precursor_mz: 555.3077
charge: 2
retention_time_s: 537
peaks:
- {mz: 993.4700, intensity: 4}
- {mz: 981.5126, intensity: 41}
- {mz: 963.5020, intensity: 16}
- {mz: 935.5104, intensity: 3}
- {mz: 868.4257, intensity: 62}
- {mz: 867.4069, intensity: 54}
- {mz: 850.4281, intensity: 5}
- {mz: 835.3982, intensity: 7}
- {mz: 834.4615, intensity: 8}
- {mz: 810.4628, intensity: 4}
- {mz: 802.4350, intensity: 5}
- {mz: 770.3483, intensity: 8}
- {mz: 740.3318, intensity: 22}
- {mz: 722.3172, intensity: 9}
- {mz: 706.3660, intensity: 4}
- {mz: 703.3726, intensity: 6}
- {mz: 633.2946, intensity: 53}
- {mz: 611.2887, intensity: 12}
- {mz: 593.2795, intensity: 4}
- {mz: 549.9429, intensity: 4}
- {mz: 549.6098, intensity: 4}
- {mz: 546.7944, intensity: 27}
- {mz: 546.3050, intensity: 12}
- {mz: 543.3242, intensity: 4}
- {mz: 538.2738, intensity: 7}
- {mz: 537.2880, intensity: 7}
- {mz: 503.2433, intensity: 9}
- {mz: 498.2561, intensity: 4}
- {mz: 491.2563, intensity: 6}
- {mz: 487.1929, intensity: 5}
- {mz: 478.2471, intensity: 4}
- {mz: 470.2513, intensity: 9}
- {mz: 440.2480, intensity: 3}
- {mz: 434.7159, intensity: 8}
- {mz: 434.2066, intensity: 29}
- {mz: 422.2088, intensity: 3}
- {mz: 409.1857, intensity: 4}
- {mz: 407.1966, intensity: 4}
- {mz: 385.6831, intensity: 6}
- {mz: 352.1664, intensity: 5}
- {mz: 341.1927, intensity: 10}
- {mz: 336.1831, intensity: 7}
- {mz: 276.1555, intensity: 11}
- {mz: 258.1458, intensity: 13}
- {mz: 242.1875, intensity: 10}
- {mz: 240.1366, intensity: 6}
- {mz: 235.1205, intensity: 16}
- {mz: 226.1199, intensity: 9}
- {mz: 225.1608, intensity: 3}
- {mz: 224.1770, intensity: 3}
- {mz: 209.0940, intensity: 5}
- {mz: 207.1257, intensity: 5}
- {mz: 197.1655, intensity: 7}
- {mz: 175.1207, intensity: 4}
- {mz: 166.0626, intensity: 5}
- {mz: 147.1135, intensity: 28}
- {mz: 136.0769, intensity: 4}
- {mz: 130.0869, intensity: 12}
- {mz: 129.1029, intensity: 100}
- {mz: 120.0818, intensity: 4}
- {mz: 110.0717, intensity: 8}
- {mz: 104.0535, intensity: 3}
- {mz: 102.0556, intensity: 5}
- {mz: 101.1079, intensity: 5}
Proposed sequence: KLKEGFMEK - 99%
Modified residues: none
Calculated monoisotopic mass: 1108.5951 Da
Bonds covered: 7 of 8
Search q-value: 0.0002
Observed mass: 1108.601 Da
Order not shown by the fragments: G5-F6
Identified fragments: a1 (101.1079), immonium E (102.0556), immonium M (104.0535), immonium F (120.0818), y1-H2O (129.1029), y1-NH3 (130.0869), y1 (147.1135), b2-H2O (224.1770), b2-NH3 (225.1608), b2 (242.1875), y2-H2O (258.1458), y2 (276.1555), y3 (407.1966), y7^2 (434.7159), y8^2 (491.2563), parent-H2O^2 (546.3050), parent-NH3^2 (546.7944), y5-H2O (593.2795), y5 (611.2887), y6-H2O (722.3172), y6 (740.3318), b7 (834.4615), y7 (868.4257), a8 (935.5104), b8 (963.5020), y8 (981.5126)

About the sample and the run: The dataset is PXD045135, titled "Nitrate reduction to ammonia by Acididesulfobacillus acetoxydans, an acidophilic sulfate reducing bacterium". The sample was obtained from Acididesulfobacillus acetoxydans. Recorded for this sample: strain: DSM 29876; material: cells; medium: anoxic basal medium with glycerol and yeast extract; time: mid-exponential phase; treatment: nitrate as electron acceptor (20 mM nitrate). Proteolysis: trypsin. The instrument in this experiment was Orbitrap Exploris 480; ions were fragmented by HCD.